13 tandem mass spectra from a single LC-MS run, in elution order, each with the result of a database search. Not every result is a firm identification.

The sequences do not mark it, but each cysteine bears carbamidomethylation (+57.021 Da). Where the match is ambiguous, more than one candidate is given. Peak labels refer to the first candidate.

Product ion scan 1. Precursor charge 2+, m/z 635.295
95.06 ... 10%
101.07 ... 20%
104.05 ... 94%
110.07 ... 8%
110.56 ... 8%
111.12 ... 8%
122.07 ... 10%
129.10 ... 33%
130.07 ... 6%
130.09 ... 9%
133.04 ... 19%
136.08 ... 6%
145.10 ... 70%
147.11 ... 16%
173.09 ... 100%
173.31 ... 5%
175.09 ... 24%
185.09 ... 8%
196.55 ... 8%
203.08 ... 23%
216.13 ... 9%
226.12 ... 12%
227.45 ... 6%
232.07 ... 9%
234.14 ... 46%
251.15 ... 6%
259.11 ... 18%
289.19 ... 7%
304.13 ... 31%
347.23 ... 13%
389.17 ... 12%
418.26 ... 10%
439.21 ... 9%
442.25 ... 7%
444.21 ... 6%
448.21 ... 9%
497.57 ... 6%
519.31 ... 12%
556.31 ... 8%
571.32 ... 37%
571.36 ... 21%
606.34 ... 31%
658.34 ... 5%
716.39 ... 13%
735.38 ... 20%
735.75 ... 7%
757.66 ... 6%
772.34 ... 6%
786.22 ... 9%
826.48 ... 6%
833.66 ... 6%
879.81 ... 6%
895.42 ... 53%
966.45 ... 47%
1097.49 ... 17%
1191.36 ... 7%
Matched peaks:
| m/z | ion |
|---|---|
| 173.09 | b2 |
| 104.05 | Imm-M |
| 145.10 | a2 |
| 895.42 | y8 |
| 966.45 | y9 |
| 234.14 | y2 |
| 129.10 | y1-H2O |
| 304.13 | b3 |
| 606.34 | y6 |
| 175.09 | internal-AM-CO |
| 203.08 | internal-AM |
| 735.38 | y7 |
| 133.04 | Imm-C(cam) |
| 1097.49 | y10 |
| 147.11 | y1 |
| 347.23 | y3 |
| 389.17 | internal-ESTA |
| 519.31 | y5 |
| 418.26 | y4 |
| 448.21 | y8(2+) |
| 232.07 | internal-AC |
| 439.21 | y8-H2O(2+) |
| 216.13 | y2-H2O |
| 130.09 | y1-NH3 |
Rank 1: TAMACESTAISK (prob. 99%)
Calculated mass: 1268.5741 Da
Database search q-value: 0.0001
Observed mass: 1268.575 Da

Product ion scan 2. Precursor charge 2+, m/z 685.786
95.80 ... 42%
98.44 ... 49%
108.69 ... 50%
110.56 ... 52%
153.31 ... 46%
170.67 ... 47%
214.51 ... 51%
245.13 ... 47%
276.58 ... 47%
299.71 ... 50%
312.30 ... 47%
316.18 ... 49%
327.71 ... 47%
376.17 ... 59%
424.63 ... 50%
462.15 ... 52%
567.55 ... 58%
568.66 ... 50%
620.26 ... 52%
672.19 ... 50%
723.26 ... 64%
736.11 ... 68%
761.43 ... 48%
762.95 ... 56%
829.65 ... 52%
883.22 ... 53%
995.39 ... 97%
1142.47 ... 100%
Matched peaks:
| m/z | ion |
|---|---|
| 1142.47 | y11 |
| 995.39 | y10 |
| 376.17 | b3 |
| 620.26 | y5 |
Rank 1: MPFGSGSSMCPGR (prob. 90%)
Calculated mass: 1369.5577 Da
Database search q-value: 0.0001
Protein match: Cytochrome P450, family 7, subfamily B, polypeptide 1 (LOC115572702, A0A671TYR5)
Observed mass: 1369.557 Da

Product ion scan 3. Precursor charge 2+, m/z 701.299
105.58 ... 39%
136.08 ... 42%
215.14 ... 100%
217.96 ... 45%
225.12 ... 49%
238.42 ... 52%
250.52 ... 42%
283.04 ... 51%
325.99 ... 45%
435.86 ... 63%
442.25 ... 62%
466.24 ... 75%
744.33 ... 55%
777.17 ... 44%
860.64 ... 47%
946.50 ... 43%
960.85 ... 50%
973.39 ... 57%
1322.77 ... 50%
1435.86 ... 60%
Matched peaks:
| m/z | ion |
|---|---|
| 215.14 | a2 |
| 466.24 | y4 |
| 973.39 | y8 |
| 744.33 | y6 |
| 225.12 | b2-H2O |
| 136.08 | Imm-Y |
Rank 1: ELGENDYDSGFR (prob. 90%)
Calculated mass: 1400.5844 Da
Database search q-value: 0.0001
Protein match: Histocompatibility (minor) 13 (HM13, A0A671YRY8)
Observed mass: 1400.583 Da

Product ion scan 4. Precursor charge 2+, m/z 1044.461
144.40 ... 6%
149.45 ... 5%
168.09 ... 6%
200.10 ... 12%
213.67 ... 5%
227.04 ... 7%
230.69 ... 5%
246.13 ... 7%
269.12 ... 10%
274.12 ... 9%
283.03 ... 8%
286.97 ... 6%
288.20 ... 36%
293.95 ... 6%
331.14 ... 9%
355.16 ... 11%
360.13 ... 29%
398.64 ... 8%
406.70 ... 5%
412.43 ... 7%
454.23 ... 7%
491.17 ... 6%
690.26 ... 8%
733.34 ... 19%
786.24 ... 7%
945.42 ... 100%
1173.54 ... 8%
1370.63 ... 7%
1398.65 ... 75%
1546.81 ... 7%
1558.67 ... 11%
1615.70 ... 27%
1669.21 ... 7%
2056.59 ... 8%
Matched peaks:
| m/z | ion |
|---|---|
| 945.42 | y8 |
| 1398.65 | y12 |
| 288.20 | y2 |
| 360.13 | b3 |
| 1615.70 | y14 |
| 733.34 | y6 |
| 200.10 | b2 |
| 1558.67 | y13 |
| 355.16 | internal-PQE |
| 331.14 | internal-CLG |
| 274.12 | internal-CL |
| 690.26 | b6 |
| 1173.54 | y10 |
| 246.13 | internal-CL-CO |
| 454.23 | internal-PQEV |
| 491.17 | internal-CLGC |
Rank 1: AQCLGCPQEVPDNSEDLR (prob. 99%)
Calculated mass: 2086.9048 Da
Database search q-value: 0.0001
Protein match: Cystatin kininogen-type domain-containing protein (kng1, A0A671TP38)
Observed mass: 2086.907 Da

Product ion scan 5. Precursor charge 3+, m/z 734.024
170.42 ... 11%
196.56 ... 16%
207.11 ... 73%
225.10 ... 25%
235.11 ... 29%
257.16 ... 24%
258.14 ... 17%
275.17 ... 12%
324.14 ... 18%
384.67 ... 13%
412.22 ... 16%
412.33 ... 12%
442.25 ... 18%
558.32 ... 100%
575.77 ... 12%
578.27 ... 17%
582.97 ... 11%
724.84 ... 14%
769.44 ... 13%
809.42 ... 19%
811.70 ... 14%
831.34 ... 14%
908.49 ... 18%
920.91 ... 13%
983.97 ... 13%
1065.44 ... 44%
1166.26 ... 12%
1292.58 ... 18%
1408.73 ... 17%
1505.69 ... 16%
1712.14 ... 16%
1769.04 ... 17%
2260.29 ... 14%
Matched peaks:
| m/z | ion |
|---|---|
| 558.32 | y5 |
| 207.11 | a2 |
| 1065.44 | b9 |
| 235.11 | b2 |
| 225.10 | internal-SH |
| 257.16 | y2-H2O |
| 809.42 | y7 |
| 908.49 | y8 |
| 1292.58 | b11 |
| 324.14 | internal-HW |
| 1408.73 | y13 |
| 258.14 | y2-NH3 |
| 1505.69 | b13 |
| 412.22 | internal-PSVQ |
| 831.34 | b7-H2O |
| 275.17 | y2 |
Rank 1: AYFSHWGTDLNVNHPSVQK (prob. 90%)
Calculated mass: 2199.0498 Da
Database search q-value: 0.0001
Protein match: Hemoglobin subunit alpha-B-like (LOC115576217, A0A671UGD7)
Observed mass: 2199.050 Da

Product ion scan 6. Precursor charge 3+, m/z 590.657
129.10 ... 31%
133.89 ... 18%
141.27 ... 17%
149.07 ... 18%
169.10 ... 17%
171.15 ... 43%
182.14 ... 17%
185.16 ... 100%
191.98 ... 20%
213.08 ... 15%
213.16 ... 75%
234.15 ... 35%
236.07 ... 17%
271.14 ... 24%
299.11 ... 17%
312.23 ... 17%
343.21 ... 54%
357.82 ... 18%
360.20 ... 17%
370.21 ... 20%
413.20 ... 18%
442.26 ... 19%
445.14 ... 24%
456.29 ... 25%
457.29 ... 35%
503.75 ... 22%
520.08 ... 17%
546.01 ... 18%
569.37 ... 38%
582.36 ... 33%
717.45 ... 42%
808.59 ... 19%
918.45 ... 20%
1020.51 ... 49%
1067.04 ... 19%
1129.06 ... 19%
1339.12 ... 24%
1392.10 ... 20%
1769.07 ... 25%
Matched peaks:
| m/z | ion |
|---|---|
| 185.16 | a2 |
| 213.16 | b2 |
| 1020.51 | y9 |
| 234.15 | y2 |
| 582.36 | b6 |
| 129.10 | y1-H2O |
| 271.14 | internal-VGN |
| 370.21 | internal-VVGN |
| 312.23 | b3 |
Rank 1: VLVVGNPANTNCLIASK (prob. 90%)
Calculated mass: 1768.9506 Da
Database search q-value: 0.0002
Protein match: Malate dehydrogenase (MDH1, A0A671TE49)
Observed mass: 1768.949 Da

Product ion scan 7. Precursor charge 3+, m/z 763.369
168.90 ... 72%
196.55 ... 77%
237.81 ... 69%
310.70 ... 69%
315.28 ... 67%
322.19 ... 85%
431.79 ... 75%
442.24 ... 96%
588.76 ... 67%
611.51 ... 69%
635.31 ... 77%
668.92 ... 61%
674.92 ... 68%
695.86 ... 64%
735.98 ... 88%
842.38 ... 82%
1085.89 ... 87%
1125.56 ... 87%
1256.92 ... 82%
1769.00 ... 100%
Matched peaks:
| m/z | ion |
|---|---|
| 1125.56 | b11 |
| 322.19 | y2 |
| 842.38 | b8 |
| 635.31 | y5 |
Rank 1: LSSSGCHIIVAVAENDSPEFR (prob. 60%)
Observed mass: 2287.085 Da

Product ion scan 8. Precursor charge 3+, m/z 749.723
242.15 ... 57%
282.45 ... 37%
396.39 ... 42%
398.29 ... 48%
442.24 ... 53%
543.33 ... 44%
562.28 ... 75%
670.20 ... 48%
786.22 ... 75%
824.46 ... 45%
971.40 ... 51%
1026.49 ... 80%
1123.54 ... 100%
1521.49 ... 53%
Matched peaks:
| m/z | ion |
|---|---|
| 1123.54 | y11 |
| 1026.49 | y10 |
| 562.28 | y11(2+) |
| 242.15 | b3 |
Rank 1: GALATGGMAAPLLPPGALSDSHSR (prob. 60%)
Observed mass: 2246.147 Da

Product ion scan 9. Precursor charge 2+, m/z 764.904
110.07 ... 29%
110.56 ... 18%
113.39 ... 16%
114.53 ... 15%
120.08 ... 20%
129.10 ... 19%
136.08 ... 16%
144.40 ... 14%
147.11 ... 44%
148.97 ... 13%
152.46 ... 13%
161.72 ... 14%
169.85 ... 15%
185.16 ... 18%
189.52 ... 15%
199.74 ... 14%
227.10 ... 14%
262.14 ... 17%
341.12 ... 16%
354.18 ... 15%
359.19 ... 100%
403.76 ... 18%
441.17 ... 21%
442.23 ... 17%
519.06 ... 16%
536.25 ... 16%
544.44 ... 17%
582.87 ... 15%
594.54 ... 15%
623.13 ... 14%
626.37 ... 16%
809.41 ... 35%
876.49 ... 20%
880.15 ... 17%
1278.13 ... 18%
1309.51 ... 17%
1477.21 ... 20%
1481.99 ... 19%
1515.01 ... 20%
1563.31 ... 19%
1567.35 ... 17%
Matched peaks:
| m/z | ion |
|---|---|
| 359.19 | y3 |
| 147.11 | y1 |
| 809.41 | b8 |
| 110.07 | Imm-H |
| 441.17 | b4 |
| 876.49 | y8 |
| 120.08 | Imm-F |
| 129.10 | y1-H2O |
| 262.14 | y2 |
| 536.25 | b5-H2O |
Rank 1: DSHTIVGVFTIPDK (prob. 90%)
Calculated mass: 1527.7933 Da
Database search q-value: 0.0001
Protein match: Aldehyde dehydrogenase 1 family member L1 (ALDH1L1, A0A671UEE5)
Observed mass: 1527.793 Da

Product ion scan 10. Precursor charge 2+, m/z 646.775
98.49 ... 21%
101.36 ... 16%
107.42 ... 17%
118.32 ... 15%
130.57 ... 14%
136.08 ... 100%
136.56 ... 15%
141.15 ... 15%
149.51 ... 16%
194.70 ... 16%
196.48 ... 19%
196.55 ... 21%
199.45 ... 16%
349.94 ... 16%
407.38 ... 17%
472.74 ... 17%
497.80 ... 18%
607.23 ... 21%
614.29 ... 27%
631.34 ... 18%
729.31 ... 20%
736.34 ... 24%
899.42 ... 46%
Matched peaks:
| m/z | ion |
|---|---|
| 136.08 | Imm-Y |
| 899.42 | y7 |
| 614.29 | y4 |
| 729.31 | y5 |
Rank 1: DDYGLDFYER (prob. 90%)
Calculated mass: 1291.5357 Da
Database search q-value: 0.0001
Protein match: Dehydrogenase/reductase (SDR family) member 9 (DHRS9, A0A671TML1)
Observed mass: 1291.535 Da

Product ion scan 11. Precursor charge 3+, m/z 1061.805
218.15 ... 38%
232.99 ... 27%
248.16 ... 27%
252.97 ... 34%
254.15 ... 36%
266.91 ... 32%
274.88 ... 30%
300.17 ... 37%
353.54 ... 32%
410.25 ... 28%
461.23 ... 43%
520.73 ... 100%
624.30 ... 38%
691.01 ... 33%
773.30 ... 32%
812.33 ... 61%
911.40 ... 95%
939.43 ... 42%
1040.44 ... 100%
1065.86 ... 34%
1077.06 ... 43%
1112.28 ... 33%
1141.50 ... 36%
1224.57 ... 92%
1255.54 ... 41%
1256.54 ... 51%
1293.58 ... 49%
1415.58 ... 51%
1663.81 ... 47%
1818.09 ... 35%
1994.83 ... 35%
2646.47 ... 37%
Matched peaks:
| m/z | ion |
|---|---|
| 1040.44 | b9 |
| 520.73 | b9(2+) |
| 911.40 | b8 |
| 1224.57 | b11 |
| 812.33 | b7 |
| 1415.58 | y12 |
| 1256.54 | y11 M+1 |
| 1293.58 | b12-H2O |
| 461.23 | y4 |
| 939.43 | y8 |
| 1255.54 | y11 |
| 218.15 | y2 |
| 624.30 | y5 |
| 1141.50 | y10 |
Rank 1: CSQHDALVELASICALCNDSSLDYNEAK (prob. 90%)
Calculated mass: 3182.3955 Da
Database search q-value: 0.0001
Protein match: Sarcoplasmic/endoplasmic reticulum calcium ATPase 2 (ATP2A2, A0A671UJP1)
Observed mass: 3182.393 Da

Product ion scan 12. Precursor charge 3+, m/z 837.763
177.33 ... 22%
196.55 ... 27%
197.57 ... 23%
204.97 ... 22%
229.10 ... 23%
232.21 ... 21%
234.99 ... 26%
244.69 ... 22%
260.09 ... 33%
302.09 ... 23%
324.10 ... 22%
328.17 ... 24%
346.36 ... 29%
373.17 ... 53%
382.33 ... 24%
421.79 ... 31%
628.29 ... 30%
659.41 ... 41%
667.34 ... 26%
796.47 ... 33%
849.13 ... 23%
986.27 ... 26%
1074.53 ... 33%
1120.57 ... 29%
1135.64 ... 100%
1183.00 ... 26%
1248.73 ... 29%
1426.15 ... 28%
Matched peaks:
| m/z | ion |
|---|---|
| 1135.64 | y11 |
| 373.17 | b4 |
| 659.41 | y7 |
| 796.47 | y8 |
| 260.09 | internal-SGD |
| 1248.73 | y12 |
Rank 1: ISGDINQGDFSELPELHALSAGLK (prob. 60%)
Observed mass: 2510.267 Da

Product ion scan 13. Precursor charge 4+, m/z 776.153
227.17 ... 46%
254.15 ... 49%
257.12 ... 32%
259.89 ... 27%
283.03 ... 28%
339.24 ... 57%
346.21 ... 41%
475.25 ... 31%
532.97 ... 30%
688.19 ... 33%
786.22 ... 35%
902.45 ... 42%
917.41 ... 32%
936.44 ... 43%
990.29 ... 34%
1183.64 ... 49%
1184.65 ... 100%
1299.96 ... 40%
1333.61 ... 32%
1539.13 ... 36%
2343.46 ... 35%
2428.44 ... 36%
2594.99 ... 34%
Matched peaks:
| m/z | ion |
|---|---|
| 227.17 | b2 |
| 902.45 | y8 |
| 346.21 | y3 |
| 475.25 | y4 |
Rank 1: IIFPTADDKDQELITVIGTEEAVQEAQK (prob. 60%)
Observed mass: 3100.583 Da

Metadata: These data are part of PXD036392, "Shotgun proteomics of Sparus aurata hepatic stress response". Origin (species): Sparus aurata. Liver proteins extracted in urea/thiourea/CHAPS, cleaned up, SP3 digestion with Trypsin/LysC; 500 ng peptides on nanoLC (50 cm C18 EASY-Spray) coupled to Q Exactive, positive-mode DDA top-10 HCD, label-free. Protease for the digest: trypsin. Which instrument? Q Exactive.